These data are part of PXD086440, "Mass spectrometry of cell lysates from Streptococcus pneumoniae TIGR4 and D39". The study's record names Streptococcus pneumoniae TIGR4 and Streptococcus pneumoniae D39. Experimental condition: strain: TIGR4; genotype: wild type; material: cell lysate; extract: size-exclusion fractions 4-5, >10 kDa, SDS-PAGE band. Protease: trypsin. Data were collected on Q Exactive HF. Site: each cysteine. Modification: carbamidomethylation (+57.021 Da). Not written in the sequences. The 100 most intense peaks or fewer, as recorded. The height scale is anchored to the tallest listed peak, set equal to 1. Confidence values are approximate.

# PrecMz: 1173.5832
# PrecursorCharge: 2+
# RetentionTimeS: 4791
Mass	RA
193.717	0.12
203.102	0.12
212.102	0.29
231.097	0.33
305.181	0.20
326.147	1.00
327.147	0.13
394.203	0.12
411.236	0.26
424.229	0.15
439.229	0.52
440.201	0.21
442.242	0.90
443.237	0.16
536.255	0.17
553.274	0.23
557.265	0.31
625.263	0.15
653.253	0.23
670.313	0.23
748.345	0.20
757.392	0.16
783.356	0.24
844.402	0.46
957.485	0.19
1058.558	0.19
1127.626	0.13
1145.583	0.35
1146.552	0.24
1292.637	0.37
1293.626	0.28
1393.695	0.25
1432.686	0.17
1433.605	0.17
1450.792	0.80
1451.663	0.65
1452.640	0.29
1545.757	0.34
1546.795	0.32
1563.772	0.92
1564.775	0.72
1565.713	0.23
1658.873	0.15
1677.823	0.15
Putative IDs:
1. TENPNNILGTFSTISSIDHGTK (prob. 0.99)
Mods: none | Theoretical neutral mass: 2345.1499 Da | Share of listed intensity explained: 64% | Bonds covered: 12 of 21 | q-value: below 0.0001 | Protein match: Glycerol uptake facilitator protein, putative (SPD_1320, A0A0H2ZLY2) | Position in protein: 116-137 | Species: Streptococcus pneumoniae
Assigned peaks: y3+ 305.181, y4+ 442.242, y5+ 557.265, y7+ 757.392, y8+ 844.402, y9+ 957.485, y10+ 1058.558, y11+ 1145.583, y12+ 1292.637, y13+ 1393.695, y15+ 1563.772, b2+ 231.097, b7+ 783.356, y4-H2O+ 424.229, y14-H2O+ 1432.686, y15-H2O+ 1545.757, y15-NH3+ 1546.795, y16-H2O+ 1658.873, b6-NH3+ 653.253, a2+ 203.102, internal NP 212.102, internal NPN 326.147, internal PNNI 439.229, y15+ M+1 1564.775